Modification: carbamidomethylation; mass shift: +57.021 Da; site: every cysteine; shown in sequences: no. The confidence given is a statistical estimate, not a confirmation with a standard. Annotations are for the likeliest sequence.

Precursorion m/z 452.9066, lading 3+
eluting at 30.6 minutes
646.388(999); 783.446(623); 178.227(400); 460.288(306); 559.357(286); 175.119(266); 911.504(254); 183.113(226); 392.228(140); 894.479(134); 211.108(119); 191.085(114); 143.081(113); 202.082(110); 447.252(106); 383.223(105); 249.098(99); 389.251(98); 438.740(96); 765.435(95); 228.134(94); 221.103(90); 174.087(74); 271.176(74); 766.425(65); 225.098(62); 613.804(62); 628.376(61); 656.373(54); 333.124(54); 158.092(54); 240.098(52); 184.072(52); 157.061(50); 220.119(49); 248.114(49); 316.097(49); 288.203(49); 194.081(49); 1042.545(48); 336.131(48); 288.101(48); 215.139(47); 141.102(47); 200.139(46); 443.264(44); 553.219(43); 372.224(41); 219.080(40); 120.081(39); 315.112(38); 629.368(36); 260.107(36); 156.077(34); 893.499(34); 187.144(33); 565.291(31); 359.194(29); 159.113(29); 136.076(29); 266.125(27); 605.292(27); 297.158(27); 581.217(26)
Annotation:
m/z 158.092: y1-NH3
m/z 174.087: internal NS-CO
m/z 175.119: y1
m/z 184.072: internal NS-H2O
m/z 187.144: internal TL-CO
m/z 191.085: internal SM-CO
m/z 200.139: a2
m/z 202.082: internal NS
m/z 211.108: b2-NH3
m/z 215.139: internal TL
m/z 219.080: internal SM
m/z 225.098: internal HS
m/z 228.134: b2
m/z 260.107: internal MQ
m/z 266.125: internal QH
m/z 271.176: y2-NH3
m/z 288.203: y2
m/z 297.158: b3-H2O
m/z 315.112: internal NSM-H2O
m/z 333.124: internal NSM
m/z 359.194: internal SVAT
m/z 372.224: y3-NH3
m/z 383.223: y7-H2O²⁺
m/z 389.251: y3
m/z 392.228: y7²⁺
m/z 443.264: y4-NH3
m/z 447.252: y8-H2O²⁺
m/z 460.288: y4
m/z 559.357: y5
m/z 565.291: y10²⁺
m/z 613.804: y11-NH3²⁺
m/z 628.376: y6-H2O
m/z 629.368: y6-NH3
m/z 646.388: y6
m/z 765.435: y7-H2O
m/z 766.425: y7-NH3
m/z 783.446: y7
m/z 893.499: y8-H2O
m/z 894.479: y8-NH3
m/z 911.504: y8
m/z 1042.545: y9
Ranked matches:
  LNSMQHSVATLR 0.99
PTMs: none | Molecular formula: C56H97N19O18S | Theoretical neutral mass: 1355.6980 Da | Error: +0.0 ppm | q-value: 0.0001 | Neutral mass: 1355.698 Da | Order not fixed by the main ion series: L1-N2

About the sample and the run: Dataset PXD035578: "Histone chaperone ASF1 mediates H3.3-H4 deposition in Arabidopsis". The biological material was derived from Arabidopsis thaliana. Co-immunoprecipitation of epitope-tagged ASF1 from young inflorescences; urea digestion with Lys-C and trypsin; C18 desalting; 140 min nano-LC gradient on an in-house ReproSil C18 column; Orbitrap Fusion/Lumos MS/MS. enzyme=trypsin. Frag. method: HCD.